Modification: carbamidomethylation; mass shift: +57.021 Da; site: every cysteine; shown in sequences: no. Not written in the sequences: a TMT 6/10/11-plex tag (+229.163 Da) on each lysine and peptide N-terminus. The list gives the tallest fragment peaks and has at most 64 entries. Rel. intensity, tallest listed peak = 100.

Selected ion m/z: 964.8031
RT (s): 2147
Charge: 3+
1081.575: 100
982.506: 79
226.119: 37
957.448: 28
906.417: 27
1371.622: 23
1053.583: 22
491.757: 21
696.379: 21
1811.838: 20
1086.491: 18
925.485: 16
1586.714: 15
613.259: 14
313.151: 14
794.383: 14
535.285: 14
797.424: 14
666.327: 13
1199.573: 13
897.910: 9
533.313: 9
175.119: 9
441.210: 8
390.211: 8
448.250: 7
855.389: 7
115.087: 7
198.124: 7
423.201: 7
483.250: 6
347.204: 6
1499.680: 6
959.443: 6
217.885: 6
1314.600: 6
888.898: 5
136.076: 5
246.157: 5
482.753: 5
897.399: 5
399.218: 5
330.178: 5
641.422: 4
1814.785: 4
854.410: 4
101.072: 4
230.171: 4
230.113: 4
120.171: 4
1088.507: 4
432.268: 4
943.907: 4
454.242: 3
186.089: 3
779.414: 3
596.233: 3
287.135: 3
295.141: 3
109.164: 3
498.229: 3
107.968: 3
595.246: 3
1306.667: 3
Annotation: 101.072 imm. Q; 136.076 imm. Y; 175.119 y1; 186.089 QG internal; 198.124 PQ-CO internal; 226.119 PQ internal; 230.113 TQ internal; 230.171 cleaved tag; 246.157 y2; 287.135 TQG internal; 295.141 PQS-H2O internal; 313.151 PQS internal; 330.178 y3-NH3; 347.204 y3; 432.268 b2; 441.210 PQSQ internal; 448.250 y4; 498.229 PQSQG internal; 533.313 b3; 535.285 y5; 613.259 PQSQGD internal; 666.327 y6; 696.379 b4; 779.414 b5-H2O; 794.383 y7; 797.424 b5; 897.910 y16-NH3 2+; 906.417 y16 2+; 925.485 b6; 957.448 y8; 982.506 b7; 1053.583 a8; 1081.575 b8; 1086.491 y9; 1199.573 y10; 1314.600 y11; 1371.622 y12; 1499.680 y13; 1586.714 y14; 1811.838 y16
Leading candidate: TTTYTQGVPQSQGDLEYQMSTTAR - 0.99
Elemental formula: C119[13C]4H195N32[15N]O45S
Calculated monoisotopic mass: 2891.3810 Da
Precursor error: +2.2 ppm
Share of listed intensity explained: 83%
Backbone bonds with an ion: 21 of 23
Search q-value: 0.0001
Protein match: Junction plakoglobin (Jup, Q6P0K8)
Protein positions: 58-81
Measured neutral mass: 2891.387 Da
Order not shown by the fragments: T1-T2, P9-Q10

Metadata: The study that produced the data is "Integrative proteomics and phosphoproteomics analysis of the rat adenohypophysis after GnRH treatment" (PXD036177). Sample from Rattus norvegicus. Recorded for this sample: material: adenohypophysis; multiplexed conditions: negative control and GnRH (gonadorelin) treated. Proteins were cut into peptides with trypsin. Run on Q Exactive HF, fragmented with HCD.